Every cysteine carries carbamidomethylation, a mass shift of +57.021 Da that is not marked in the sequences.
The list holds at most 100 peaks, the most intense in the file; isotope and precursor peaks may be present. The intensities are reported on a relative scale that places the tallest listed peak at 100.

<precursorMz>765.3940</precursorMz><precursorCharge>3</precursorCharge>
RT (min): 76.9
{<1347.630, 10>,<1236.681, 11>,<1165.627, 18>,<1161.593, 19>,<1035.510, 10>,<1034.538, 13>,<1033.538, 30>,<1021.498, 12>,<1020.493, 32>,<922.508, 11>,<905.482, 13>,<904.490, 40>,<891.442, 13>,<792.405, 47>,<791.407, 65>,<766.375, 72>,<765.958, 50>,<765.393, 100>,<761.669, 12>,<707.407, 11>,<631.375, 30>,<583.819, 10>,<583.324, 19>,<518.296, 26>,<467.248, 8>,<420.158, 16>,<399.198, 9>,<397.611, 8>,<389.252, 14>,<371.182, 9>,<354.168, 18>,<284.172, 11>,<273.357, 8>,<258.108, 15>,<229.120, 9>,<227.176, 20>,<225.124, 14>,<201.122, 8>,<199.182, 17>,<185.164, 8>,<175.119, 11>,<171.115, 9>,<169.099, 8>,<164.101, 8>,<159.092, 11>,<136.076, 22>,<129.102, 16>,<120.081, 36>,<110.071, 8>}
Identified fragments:
175.119 → y1 +R
389.252 → y3 +TL
518.296 → y4 +E
631.375 → y5 +I
791.407 → y6 +C
904.490 → y7 +I
1033.538 → y8 +E
1161.593 → y9 +Q
227.176 → b2 +LL
891.442 → b8
1020.493 → b9 +E
199.182 → a2
765.393 → prec+++
258.108 → int(QE)
120.081 → imm(F)
792.405 → y6 M+1
1021.498 → b9 M+1
1034.538 → y8 M+1
Plausible peptides:
1. LLFGTTEEEIQEICIETLR (confidence 99%)
Modified residues: only the fixed ones
Theoretical neutral mass: 2293.1512 Da
Precursor mass error: +3.9 ppm
Matched intensity: 54%
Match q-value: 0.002
Protein match: Cyclin-L1 (CCNL1, Q9UK58)
Taxon: Homo sapiens
Measured neutral mass: 2293.160 Da
Termini: one end was not made by the enzyme

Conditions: The biological material was derived from Homo sapiens. Experimental condition: material: cell lysate affinity pull-down. Proteins were digested with trypsin. For these measurements the instrument was Q Exactive Plus and fragmentation was done by HCD.